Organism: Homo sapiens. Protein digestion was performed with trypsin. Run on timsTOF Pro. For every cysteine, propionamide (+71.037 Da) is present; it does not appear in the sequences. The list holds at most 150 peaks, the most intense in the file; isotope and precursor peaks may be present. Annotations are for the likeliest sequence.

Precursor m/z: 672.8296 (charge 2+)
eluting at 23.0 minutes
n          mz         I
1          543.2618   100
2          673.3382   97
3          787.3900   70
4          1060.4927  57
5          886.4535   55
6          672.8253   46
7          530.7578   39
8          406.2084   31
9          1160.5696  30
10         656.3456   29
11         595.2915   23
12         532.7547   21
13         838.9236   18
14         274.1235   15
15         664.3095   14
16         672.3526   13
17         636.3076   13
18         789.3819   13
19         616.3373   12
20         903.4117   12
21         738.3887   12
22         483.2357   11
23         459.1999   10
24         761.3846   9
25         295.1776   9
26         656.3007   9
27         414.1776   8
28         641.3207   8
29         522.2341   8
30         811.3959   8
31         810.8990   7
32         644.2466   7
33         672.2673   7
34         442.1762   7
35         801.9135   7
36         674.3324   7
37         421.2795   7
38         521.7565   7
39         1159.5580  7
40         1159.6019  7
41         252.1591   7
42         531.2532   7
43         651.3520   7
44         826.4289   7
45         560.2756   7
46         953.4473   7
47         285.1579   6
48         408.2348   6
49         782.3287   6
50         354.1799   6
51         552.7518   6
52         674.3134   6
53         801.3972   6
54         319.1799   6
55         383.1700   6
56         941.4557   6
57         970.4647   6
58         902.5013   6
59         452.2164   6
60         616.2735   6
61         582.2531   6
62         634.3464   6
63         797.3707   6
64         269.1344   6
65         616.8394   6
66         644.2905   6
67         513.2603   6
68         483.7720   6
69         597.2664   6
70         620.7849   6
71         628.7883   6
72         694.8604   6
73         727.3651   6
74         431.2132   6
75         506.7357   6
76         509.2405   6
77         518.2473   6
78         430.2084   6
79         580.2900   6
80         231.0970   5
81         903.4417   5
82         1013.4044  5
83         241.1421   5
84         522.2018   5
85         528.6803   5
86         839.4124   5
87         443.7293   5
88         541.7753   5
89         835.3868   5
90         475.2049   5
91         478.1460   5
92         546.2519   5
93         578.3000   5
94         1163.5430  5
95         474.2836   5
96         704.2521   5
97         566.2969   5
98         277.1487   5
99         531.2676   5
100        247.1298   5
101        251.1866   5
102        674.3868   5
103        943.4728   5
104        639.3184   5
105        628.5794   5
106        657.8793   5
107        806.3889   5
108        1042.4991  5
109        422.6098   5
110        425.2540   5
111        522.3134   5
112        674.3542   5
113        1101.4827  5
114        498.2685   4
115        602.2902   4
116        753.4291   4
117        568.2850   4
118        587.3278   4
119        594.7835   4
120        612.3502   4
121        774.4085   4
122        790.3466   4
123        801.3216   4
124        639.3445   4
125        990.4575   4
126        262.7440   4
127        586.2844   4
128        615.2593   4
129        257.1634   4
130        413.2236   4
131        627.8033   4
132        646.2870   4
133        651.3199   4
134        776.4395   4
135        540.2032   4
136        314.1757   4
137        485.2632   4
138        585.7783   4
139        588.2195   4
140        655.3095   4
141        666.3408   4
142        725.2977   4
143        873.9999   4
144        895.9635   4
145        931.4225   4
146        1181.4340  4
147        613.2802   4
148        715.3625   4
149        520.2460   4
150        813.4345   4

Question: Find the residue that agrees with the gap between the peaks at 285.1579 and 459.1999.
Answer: The gap equals 174.0420 and corresponds to cysteine (C) with propionamide, which has a residue mass of 174.0463.

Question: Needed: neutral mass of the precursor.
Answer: 1343.645 Da, where the mass equals 2 times (m/z − 1.00728).

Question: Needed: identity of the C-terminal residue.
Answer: Arginine (R)

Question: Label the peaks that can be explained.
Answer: 257.1634 = a3 | 274.1235 = VC internal | 285.1579 = b3 | 406.2084 = y4 | 442.1762 = b4-NH3 | 443.7293 = y8 2+ | 459.1999 = b4 | 518.2473 = CVMI internal | 521.7565 = y9-H2O 2+ | 522.2341 = y9-NH3 2+ | 530.7578 = y9 2+ | 543.2618 = y5 | 580.2900 = y10 2+ | 585.7783 = b11 2+ | 586.2844 = b11 2+ iso1 | 639.3184 = y6-NH3 | 656.3456 = y6 | 664.3095 = precursor-NH3 2+ | 672.8253 = precursor 2+ | 787.3900 = y7 | 886.4535 = y8 | 1042.4991 = y9-H2O | 1060.4927 = y9 | 1159.5580 = y10

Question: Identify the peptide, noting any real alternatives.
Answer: GQVCVMIHSGSR (secure)

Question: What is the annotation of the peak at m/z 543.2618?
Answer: Peak at m/z 543.2618, assigned y5: the last 5 residues (HSGSR), charge 1+.

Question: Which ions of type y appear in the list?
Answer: y4, y5, y6, y7, y8, y9 and y10.

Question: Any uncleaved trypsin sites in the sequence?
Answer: No, none.

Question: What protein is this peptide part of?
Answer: RNA-splicing ligase RtcB homolog (RTCB, Q9Y3I0), residues 252 to 263.